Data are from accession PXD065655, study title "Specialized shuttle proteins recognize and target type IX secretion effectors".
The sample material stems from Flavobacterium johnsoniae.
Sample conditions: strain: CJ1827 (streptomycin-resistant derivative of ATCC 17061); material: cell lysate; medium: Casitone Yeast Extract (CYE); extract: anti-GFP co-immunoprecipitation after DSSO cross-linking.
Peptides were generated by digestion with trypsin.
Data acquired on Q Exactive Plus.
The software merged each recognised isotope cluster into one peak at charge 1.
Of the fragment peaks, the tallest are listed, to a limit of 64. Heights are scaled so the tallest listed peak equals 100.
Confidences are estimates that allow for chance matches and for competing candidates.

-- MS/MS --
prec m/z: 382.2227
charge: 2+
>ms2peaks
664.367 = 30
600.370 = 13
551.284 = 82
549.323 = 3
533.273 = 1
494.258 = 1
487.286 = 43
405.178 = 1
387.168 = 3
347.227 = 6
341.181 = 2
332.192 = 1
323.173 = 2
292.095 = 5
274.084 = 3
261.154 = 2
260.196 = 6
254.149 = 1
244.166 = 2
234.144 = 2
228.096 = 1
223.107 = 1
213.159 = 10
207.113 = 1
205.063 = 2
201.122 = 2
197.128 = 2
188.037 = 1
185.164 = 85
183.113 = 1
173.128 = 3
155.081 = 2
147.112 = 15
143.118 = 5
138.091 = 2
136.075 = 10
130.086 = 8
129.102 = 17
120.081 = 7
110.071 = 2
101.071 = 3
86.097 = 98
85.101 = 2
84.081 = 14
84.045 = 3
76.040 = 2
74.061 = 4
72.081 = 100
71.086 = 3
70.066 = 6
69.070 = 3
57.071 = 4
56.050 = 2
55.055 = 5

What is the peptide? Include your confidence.
VIGM(ox)SLK [0.99]

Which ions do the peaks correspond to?
72.081 V immonium, 84.081 K-NH3 immonium, 86.097 L/I immonium, 129.102 y1-H2O, 130.086 y1-NH3, 147.112 y1, 173.128 int SL-CO, 183.113 int SL-H2O, 185.164 a2, 201.122 int SL, 205.063 int GM(ox), 213.159 b2, 260.196 y2, 274.084 int GM(ox)S-H2O, 292.095 int GM(ox)S, 347.227 y3, 405.178 int IGM(ox)S, 487.286 y5-CH4SO, 494.258 y4, 533.273 y5-H2O, 551.284 y5, 600.370 y6-CH4SO, 664.367 y6